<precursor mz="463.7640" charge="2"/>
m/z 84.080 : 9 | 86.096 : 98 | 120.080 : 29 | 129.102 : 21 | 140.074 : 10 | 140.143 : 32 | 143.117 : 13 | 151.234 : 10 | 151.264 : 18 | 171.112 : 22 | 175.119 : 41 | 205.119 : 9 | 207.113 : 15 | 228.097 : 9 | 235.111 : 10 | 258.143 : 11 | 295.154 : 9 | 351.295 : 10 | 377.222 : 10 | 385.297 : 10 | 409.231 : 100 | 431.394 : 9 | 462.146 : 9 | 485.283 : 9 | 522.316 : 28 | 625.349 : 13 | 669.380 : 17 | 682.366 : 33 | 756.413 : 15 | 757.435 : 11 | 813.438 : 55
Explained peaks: 175.119 -> y1, 409.231 -> y3, 522.316 -> y4, 669.380 -> y5, 756.413 -> y6, 813.438 -> y7, 171.112 -> b2, 258.143 -> b3, 295.154 -> y2-NH3, 143.117 -> a2, 86.096 -> immonium L/I, 120.080 -> immonium F
Best match: LGSFLPHR 99%
Monoisotopic mass: 925.5134 Da; Bonds covered: 6 of 7; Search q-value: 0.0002

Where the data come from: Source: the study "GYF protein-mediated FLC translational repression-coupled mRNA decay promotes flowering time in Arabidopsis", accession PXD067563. Sample species: Arabidopsis thaliana. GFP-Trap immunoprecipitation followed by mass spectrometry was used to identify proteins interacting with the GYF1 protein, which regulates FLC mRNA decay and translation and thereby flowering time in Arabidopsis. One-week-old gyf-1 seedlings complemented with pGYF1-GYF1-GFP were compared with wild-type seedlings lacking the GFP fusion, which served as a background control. Conditions of this sample: material: seedlings; time: 1 week old; genotype: gyf-1 complemented with pGYF1-GYF1-GFP; treatment: GFP-Trap pull-down; extract: GFP-Trap immunoprecipitate, on-bead digest. Proteins were proteolysed with trypsin. Fragmentation: HCD; instrument: Orbitrap Eclipse.